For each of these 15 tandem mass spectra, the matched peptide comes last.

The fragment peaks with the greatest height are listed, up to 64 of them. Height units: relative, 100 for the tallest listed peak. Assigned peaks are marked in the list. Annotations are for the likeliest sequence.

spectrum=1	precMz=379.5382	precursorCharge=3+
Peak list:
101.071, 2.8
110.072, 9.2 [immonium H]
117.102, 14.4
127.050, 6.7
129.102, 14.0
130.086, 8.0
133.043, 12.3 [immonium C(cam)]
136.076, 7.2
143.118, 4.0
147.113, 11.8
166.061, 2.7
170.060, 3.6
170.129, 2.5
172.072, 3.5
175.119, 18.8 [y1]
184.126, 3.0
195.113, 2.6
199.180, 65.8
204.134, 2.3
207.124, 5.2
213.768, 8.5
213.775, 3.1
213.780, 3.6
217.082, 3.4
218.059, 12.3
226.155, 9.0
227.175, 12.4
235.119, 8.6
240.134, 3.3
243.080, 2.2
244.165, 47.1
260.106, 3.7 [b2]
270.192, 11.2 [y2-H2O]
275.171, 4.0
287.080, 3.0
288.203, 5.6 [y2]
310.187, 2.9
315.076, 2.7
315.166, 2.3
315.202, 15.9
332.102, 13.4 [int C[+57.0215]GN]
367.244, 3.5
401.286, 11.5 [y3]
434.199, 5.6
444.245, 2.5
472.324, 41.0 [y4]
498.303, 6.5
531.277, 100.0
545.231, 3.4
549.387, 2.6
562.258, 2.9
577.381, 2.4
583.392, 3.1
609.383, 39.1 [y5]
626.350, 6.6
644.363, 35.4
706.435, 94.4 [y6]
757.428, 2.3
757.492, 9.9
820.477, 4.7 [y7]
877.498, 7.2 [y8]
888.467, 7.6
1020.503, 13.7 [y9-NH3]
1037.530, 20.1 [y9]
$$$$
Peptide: VC[+57.0215]GNPHAIIR, probability 0.99
Calculated monoisotopic mass: 1135.5920 Da
Share of listed intensity explained: 38%
Cleavages seen: 9 of 9

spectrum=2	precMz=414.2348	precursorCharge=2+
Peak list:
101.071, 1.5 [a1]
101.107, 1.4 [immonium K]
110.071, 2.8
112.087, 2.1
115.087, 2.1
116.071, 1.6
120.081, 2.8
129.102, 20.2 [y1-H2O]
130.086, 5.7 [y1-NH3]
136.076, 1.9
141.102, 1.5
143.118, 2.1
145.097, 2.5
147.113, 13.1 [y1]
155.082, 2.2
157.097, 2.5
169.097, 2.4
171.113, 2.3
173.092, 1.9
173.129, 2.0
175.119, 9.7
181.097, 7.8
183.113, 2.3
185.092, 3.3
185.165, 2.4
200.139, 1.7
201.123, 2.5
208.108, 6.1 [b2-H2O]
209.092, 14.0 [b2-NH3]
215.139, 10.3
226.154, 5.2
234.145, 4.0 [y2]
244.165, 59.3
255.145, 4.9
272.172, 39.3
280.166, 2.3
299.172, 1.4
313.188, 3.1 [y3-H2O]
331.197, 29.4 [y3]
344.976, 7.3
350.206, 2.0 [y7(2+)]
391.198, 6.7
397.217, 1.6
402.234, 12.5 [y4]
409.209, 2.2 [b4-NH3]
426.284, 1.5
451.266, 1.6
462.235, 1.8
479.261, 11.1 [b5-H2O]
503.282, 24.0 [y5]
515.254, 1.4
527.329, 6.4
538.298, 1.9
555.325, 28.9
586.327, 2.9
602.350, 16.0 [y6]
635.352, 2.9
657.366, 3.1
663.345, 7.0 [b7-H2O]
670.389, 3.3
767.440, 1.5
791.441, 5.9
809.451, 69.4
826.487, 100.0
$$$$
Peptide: QPVTAPSK, probability 0.99
Calculated monoisotopic mass: 826.4549 Da
Share of listed intensity explained: 29%
Cleavages seen: 7 of 7

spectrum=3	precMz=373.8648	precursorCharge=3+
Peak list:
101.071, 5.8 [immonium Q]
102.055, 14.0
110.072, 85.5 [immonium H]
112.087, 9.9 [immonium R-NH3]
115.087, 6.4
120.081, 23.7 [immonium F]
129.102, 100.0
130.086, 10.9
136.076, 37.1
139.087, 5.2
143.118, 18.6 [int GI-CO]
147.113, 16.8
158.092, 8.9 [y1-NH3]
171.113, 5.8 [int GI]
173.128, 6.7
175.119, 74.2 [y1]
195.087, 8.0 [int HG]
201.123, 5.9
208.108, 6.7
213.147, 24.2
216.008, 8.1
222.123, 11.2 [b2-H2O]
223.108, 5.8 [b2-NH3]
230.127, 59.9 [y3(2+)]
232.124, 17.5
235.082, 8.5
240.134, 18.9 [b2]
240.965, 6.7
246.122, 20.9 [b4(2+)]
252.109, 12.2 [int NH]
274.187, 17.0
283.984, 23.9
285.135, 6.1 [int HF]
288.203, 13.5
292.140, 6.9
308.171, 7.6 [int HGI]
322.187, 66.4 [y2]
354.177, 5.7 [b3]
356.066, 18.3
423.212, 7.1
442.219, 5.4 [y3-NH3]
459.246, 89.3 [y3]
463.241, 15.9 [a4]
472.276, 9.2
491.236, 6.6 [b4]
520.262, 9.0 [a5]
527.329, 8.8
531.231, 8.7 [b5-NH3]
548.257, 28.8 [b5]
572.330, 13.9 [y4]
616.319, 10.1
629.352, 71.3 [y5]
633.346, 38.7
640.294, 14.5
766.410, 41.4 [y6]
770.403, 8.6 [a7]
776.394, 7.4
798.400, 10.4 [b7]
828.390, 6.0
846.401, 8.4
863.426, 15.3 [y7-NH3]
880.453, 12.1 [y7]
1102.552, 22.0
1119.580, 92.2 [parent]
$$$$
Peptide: [-17.0265]-QKNHGIHFR, probability 0.99
Calculated monoisotopic mass: 1118.5734 Da
Share of listed intensity explained: 65%
Cleavages seen: 7 of 8
Protein match: Ribulose bisphosphate carboxylase large chain (rbcL, Q3C1J4)

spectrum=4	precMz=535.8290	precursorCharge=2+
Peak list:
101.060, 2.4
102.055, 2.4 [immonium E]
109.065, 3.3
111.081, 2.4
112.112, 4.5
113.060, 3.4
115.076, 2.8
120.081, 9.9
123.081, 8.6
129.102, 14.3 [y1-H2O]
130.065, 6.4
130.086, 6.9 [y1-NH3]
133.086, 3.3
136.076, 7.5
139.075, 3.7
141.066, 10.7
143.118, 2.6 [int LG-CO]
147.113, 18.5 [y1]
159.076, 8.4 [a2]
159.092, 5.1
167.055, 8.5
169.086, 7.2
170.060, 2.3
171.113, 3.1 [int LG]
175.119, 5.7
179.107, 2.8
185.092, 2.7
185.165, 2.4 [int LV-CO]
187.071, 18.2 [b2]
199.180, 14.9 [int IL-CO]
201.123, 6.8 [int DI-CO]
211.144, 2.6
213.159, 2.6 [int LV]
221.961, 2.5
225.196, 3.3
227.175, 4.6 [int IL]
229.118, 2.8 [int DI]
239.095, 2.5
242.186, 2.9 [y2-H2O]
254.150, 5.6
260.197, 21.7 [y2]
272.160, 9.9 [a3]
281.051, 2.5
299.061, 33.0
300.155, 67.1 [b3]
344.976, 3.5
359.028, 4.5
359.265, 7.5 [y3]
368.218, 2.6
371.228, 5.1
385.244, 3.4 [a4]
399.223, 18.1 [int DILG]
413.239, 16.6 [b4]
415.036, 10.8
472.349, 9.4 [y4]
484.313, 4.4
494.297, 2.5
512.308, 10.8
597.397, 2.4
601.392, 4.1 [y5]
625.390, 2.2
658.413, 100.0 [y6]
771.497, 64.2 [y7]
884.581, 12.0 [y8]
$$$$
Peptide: ADILGELVLK, probability 0.99
Calculated monoisotopic mass: 1069.6383 Da
Share of listed intensity explained: 69%
Cleavages seen: 8 of 9

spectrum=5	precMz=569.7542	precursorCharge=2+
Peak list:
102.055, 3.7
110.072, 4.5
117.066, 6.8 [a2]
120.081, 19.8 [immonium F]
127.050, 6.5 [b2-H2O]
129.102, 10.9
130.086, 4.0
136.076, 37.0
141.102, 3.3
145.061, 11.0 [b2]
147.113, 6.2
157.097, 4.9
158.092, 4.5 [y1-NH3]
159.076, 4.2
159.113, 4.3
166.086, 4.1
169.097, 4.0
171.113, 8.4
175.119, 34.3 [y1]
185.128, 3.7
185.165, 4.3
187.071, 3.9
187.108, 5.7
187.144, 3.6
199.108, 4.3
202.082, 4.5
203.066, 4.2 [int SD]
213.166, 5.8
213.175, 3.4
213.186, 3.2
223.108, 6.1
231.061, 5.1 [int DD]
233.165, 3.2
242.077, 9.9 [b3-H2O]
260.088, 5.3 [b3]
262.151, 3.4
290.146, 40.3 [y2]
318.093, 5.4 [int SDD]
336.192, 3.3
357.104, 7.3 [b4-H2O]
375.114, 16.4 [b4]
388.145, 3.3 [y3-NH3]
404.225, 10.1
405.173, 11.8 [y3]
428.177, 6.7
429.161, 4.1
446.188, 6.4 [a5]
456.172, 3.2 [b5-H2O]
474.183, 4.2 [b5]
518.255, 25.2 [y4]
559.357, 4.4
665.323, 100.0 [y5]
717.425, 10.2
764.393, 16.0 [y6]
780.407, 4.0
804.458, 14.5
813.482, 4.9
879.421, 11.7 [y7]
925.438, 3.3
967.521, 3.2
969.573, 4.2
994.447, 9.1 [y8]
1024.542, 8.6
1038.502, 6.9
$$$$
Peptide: GSDDVFLDDR, probability 0.99
Calculated monoisotopic mass: 1137.4938 Da
Share of listed intensity explained: 60%
Cleavages seen: 8 of 9

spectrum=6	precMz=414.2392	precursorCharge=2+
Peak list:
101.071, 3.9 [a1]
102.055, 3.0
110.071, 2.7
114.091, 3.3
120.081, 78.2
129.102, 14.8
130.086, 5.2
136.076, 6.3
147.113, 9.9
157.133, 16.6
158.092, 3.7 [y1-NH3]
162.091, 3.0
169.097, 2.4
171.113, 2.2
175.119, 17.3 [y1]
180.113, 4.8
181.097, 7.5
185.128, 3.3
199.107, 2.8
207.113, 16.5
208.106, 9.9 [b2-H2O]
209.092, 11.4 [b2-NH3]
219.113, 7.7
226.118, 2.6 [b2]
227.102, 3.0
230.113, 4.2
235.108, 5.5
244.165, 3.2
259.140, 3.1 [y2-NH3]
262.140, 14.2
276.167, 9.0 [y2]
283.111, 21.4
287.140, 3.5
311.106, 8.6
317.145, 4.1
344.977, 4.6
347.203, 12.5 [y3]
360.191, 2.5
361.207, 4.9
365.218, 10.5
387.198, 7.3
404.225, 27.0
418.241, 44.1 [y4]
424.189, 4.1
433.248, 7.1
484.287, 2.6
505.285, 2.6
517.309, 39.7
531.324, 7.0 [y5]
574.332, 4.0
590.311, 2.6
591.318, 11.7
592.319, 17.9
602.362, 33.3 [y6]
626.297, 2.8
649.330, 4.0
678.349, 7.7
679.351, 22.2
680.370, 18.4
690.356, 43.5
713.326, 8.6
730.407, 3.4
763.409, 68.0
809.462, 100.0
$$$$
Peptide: QPAIAATR, probability 0.99
Calculated monoisotopic mass: 826.4661 Da
Share of listed intensity explained: 19%
Cleavages seen: 6 of 7

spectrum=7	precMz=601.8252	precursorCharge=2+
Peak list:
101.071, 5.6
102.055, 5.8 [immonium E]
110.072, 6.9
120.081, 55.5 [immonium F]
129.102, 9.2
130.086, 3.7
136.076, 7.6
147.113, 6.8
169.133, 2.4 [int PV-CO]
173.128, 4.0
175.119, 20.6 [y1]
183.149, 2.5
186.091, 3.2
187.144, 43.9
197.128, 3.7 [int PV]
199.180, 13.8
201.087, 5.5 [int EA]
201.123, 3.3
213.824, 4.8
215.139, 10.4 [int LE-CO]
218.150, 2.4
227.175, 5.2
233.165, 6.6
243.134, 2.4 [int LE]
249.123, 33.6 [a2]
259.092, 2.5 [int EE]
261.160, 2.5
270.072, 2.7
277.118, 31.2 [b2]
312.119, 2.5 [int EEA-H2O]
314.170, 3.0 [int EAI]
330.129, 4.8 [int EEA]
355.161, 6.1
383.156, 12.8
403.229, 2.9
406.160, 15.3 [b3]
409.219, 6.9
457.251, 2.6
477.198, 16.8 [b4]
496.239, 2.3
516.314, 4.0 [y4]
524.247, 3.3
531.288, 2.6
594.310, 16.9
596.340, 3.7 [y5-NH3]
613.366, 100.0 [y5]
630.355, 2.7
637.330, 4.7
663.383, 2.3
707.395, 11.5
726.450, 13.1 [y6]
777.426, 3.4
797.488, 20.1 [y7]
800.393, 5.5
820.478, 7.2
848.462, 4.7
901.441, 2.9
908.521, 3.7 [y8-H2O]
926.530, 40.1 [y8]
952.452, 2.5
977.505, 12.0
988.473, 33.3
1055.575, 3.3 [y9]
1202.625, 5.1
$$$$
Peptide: FEEAIPVLER, probability 0.99
Calculated monoisotopic mass: 1201.6343 Da
Share of listed intensity explained: 58%
Cleavages seen: 7 of 9

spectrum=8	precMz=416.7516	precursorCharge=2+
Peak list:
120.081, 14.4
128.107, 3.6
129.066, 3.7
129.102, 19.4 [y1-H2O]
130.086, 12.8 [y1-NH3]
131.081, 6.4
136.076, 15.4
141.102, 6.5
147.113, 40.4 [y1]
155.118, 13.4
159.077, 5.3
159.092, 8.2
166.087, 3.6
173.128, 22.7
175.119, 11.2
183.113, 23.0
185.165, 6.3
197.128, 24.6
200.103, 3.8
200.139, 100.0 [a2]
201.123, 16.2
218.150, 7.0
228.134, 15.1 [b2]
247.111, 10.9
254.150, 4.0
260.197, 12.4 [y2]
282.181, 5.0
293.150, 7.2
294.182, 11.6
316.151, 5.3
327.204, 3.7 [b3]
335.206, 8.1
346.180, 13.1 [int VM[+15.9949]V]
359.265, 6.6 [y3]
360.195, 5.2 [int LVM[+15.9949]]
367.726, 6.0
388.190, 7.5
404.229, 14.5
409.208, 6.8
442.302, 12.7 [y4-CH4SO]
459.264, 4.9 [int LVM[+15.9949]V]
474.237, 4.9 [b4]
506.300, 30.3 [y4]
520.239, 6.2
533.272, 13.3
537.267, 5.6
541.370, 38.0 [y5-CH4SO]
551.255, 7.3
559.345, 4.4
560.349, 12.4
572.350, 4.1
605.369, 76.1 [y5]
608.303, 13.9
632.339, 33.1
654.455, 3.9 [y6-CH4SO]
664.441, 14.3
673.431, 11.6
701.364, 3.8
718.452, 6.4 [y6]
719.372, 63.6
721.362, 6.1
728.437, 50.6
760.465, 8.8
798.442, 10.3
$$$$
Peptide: NLVM[+15.9949]VLK, probability 0.99
Calculated monoisotopic mass: 831.4888 Da
Share of listed intensity explained: 42%
Cleavages seen: 6 of 6

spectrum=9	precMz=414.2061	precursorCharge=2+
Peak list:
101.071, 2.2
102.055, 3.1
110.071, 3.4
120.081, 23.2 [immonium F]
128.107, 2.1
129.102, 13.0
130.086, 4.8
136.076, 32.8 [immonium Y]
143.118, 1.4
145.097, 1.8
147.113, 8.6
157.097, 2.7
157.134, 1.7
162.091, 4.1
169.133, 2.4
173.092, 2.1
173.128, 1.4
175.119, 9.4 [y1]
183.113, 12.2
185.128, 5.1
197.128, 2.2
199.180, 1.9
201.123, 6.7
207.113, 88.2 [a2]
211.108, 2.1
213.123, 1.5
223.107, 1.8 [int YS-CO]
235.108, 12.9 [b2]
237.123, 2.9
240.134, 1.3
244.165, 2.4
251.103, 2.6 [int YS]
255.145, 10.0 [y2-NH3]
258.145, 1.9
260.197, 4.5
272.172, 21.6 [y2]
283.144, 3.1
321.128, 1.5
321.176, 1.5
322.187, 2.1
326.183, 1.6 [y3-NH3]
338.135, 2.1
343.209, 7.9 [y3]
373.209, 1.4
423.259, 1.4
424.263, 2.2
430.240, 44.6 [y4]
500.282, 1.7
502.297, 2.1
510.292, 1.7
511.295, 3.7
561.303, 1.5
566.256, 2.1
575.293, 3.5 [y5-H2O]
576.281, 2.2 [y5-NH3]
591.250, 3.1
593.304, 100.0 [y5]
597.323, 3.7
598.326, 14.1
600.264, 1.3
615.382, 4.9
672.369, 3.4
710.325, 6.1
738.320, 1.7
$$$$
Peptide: SFYSAPR, probability 0.98
Calculated monoisotopic mass: 826.3974 Da
Share of listed intensity explained: 69%
Cleavages seen: 5 of 6

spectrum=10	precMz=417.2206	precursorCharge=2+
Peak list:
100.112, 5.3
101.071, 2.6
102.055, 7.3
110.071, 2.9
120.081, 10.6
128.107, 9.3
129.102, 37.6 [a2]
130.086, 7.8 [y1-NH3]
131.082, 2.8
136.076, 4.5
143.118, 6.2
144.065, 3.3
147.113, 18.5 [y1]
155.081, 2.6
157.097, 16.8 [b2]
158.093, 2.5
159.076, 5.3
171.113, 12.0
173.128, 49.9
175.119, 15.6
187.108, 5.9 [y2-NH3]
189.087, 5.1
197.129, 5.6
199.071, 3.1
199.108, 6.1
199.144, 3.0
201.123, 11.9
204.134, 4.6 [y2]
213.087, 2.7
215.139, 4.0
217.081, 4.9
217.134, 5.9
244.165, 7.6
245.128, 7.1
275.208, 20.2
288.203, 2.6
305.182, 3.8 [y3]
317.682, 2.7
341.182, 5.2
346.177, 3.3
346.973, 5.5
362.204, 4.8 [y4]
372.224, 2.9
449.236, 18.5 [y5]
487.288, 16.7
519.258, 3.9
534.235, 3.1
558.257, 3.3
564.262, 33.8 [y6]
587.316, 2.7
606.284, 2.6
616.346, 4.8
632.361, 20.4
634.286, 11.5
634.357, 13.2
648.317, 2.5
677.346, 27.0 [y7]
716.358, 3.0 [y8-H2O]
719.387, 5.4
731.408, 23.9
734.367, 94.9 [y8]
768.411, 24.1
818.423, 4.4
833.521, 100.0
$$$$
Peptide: VGLDSGTGK, probability 0.99
Calculated monoisotopic mass: 832.4290 Da
Share of listed intensity explained: 36%
Cleavages seen: 8 of 8

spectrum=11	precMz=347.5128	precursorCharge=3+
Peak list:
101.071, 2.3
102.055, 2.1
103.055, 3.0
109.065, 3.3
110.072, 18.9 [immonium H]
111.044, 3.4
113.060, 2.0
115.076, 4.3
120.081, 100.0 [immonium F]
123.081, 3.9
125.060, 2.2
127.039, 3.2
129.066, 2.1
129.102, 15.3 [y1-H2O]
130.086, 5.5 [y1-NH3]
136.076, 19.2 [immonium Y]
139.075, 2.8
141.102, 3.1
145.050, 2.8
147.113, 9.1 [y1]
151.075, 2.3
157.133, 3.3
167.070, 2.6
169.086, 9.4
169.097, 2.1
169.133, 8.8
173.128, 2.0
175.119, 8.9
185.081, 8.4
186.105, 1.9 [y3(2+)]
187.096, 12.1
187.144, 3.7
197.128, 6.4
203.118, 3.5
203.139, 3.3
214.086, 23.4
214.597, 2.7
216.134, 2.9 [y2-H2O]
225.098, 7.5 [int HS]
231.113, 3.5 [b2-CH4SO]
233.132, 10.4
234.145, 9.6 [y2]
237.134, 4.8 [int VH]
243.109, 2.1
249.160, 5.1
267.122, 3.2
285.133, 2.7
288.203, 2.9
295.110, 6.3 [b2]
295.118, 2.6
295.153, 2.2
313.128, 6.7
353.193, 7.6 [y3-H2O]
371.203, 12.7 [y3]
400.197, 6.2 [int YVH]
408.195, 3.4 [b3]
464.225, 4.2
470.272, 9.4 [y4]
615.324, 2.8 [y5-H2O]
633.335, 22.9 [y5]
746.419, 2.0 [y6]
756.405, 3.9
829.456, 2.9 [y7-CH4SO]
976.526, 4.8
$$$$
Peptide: FM[+15.9949]IYVHSK, probability 0.99
Calculated monoisotopic mass: 1039.5161 Da
Share of listed intensity explained: 59%
Cleavages seen: 6 of 7

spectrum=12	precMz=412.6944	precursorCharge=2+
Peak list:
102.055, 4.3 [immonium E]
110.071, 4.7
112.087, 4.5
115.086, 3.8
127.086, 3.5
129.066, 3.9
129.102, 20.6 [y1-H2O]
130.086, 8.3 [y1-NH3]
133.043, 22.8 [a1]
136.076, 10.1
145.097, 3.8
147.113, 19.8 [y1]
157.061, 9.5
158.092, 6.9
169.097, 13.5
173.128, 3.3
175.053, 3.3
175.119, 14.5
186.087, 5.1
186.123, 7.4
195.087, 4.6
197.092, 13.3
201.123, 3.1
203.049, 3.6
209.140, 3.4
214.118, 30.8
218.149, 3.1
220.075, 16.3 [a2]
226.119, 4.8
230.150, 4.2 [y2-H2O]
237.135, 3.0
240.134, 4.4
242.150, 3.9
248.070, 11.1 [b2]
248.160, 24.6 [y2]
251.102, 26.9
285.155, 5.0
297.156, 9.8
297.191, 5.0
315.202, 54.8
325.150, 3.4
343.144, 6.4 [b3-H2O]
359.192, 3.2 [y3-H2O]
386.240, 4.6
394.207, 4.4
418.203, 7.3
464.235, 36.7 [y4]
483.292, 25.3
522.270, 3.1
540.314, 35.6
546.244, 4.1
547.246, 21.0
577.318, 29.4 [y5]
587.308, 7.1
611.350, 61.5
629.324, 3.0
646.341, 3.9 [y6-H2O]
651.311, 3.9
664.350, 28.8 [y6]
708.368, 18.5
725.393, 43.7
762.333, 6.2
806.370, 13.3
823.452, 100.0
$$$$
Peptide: C[+57.0215]SLSETK, probability 0.99
Calculated monoisotopic mass: 823.3746 Da
Share of listed intensity explained: 27%
Cleavages seen: 5 of 6

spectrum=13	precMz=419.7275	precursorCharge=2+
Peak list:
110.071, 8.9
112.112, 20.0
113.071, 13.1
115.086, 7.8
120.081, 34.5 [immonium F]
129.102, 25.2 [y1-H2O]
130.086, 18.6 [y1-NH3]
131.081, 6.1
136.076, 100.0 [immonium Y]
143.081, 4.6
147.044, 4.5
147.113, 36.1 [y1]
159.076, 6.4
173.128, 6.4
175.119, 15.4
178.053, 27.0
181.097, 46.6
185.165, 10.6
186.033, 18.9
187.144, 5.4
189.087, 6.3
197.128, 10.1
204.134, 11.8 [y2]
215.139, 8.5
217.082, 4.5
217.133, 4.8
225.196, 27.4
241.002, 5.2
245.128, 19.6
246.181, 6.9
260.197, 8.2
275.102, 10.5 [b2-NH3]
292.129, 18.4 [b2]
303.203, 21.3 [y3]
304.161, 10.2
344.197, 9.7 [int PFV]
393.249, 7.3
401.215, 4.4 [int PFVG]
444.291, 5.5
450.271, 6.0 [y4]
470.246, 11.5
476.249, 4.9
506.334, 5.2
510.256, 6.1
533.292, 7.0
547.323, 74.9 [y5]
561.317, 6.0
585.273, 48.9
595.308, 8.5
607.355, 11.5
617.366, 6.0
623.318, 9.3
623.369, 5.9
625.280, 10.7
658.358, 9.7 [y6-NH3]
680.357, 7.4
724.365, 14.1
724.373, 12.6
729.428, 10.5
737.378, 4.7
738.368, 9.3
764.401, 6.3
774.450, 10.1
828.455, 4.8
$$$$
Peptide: YQPFVGK, probability 0.98
Calculated monoisotopic mass: 837.4385 Da
Share of listed intensity explained: 41%
Cleavages seen: 5 of 6
Protein match: Xyloglucan endotransglucosylase/hydrolase (LOC107817239, A0A1S4CBM6)

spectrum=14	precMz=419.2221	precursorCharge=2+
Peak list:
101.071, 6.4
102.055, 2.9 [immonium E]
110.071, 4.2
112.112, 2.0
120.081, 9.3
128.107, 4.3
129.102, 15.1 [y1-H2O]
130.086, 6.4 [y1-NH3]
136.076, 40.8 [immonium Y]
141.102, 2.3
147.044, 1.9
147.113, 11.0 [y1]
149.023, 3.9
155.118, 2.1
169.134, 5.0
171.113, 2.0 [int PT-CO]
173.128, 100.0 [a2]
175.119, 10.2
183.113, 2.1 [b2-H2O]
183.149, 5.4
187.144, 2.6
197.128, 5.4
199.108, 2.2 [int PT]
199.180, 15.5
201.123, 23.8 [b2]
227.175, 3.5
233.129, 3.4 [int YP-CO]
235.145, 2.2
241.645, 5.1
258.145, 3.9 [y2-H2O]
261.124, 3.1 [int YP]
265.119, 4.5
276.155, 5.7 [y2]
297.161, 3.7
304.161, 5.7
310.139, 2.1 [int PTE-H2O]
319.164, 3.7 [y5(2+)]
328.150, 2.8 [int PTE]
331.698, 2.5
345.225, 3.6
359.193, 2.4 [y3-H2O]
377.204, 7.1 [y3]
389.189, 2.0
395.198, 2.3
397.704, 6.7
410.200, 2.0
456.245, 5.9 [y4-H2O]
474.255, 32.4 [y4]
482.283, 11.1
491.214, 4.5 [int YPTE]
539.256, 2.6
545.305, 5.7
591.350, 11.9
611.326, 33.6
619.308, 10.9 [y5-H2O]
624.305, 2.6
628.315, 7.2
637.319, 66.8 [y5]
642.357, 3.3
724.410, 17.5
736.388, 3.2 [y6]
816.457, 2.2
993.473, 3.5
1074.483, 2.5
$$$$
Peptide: TVYPTEK, probability 0.99
Calculated monoisotopic mass: 836.4280 Da
Share of listed intensity explained: 61%
Cleavages seen: 6 of 6

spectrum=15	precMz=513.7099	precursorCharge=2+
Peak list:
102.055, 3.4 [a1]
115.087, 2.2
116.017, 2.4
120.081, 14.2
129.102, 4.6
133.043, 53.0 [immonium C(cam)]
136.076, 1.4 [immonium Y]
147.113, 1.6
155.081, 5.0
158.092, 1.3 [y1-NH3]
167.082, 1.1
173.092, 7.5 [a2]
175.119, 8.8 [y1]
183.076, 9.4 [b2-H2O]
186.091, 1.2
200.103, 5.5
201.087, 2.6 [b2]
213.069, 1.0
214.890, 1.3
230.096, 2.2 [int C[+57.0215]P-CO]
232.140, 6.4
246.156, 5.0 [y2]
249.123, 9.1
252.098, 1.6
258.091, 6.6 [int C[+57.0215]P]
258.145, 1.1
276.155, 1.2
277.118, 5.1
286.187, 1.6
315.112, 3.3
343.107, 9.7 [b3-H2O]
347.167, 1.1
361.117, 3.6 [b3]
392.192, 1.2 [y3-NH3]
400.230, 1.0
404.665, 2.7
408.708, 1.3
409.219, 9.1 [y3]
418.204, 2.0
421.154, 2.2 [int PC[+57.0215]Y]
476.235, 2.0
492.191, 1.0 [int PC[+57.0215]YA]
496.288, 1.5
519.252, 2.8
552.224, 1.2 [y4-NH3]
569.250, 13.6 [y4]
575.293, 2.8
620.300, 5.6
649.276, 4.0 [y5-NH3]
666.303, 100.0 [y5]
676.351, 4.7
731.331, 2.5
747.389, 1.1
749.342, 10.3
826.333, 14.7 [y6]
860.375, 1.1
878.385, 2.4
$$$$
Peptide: EAC[+57.0215]PC[+57.0215]YAR, probability 0.99
Calculated monoisotopic mass: 1025.4059 Da
Share of listed intensity explained: 70%
Cleavages seen: 6 of 7

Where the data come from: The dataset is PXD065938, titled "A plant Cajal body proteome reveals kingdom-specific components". The sample derives from Nicotiana benthamiana. The peptides result from digestion with trypsin. Multiply charged fragments may be listed at their singly charged m/z, since the data were charge-deconvoluted.